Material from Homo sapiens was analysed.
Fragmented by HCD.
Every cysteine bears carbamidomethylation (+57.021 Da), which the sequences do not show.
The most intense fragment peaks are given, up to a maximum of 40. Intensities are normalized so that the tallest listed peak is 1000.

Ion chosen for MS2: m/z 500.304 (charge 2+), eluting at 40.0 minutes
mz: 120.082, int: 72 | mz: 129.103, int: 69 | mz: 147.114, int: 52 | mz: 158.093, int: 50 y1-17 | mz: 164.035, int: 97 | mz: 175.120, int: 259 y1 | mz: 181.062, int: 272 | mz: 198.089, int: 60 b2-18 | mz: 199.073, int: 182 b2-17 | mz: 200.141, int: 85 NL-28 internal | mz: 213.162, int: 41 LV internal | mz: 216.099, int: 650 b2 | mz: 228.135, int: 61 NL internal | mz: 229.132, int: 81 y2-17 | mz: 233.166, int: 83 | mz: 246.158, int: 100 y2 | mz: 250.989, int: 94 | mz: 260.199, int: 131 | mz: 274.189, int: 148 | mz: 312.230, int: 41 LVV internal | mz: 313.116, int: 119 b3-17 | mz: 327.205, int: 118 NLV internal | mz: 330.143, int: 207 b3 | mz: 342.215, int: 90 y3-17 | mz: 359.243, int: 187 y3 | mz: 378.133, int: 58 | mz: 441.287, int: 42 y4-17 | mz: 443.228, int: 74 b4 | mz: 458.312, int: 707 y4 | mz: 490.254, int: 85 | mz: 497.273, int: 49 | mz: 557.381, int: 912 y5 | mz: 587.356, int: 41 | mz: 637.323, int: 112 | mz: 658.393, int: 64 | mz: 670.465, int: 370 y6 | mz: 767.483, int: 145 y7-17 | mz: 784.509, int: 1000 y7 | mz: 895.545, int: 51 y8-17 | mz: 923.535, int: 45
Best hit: SQNLVVLAR, 99%
Modifications: none; Calculated monoisotopic mass: 998.5873 Da; Matched intensity: 79%; Bond coverage: 7 of 8; Measured neutral mass: 998.593 Da; Order not fixed by the main ion series: S1-Q2